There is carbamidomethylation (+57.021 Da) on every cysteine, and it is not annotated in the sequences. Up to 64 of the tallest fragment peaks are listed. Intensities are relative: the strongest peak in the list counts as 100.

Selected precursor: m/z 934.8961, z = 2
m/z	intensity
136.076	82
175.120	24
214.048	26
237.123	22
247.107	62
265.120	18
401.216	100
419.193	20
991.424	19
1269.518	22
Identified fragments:
175.12,y1 +R
401.22,y3 +PE
1269.52,y10
265.12,b2 +YT
247.11,b2-18
419.19,b4-18
237.12,a2
136.08,immonium Y
Top hit: YTATYYDASMWDPER
Probability correct: 0.90
Mods: none; Elemental formula: C84H113N19O28S; Matched intensity: 88%; Cleavages seen: 4 of 14; Precursor neutral mass: 1867.778 Da

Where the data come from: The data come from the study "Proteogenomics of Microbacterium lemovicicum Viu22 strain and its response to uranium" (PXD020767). Derived from Microbacterium sp. LEw-1055. Experimental condition: strain: Viu22. Digestion of the proteins employed trypsin. Spectrometer: Q Exactive HF.